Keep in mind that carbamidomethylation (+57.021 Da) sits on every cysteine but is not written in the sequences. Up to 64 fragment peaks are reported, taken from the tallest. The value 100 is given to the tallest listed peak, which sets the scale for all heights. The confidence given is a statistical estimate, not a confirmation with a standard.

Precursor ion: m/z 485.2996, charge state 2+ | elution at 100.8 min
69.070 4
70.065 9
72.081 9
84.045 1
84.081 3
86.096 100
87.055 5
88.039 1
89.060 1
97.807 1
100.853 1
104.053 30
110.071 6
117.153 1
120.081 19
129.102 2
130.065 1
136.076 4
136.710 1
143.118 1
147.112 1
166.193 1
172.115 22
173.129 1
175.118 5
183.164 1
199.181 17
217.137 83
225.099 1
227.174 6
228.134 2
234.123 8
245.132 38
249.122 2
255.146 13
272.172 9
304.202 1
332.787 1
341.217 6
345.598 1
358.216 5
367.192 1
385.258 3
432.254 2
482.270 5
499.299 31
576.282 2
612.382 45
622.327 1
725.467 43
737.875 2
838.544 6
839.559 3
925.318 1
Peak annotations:
175.118 → y1
272.172 → y2
385.258 → y3
499.299 → y4
612.382 → y5
725.467 → y6
838.544 → y7
245.132 → b2
358.216 → b3
255.146 → y2-NH3
482.270 → y4-NH3
217.137 → a2
199.181 → int(LI-CO)
227.174 → int(LI)
228.134 → int(IN)
341.217 → int(IIN)
70.065 → Imm-P
86.096 → Imm-L/I
87.055 → Imm-N
104.053 → Imm-M
Sequences that fit:
1. MLIINLPR 50%
2. MLLINLPR 50%
Leucine and isoleucine cannot be told apart here.
Neutral mass: 968.585 Da

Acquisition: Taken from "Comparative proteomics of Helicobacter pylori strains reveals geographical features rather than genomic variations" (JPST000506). Protein digestion was performed with trypsin.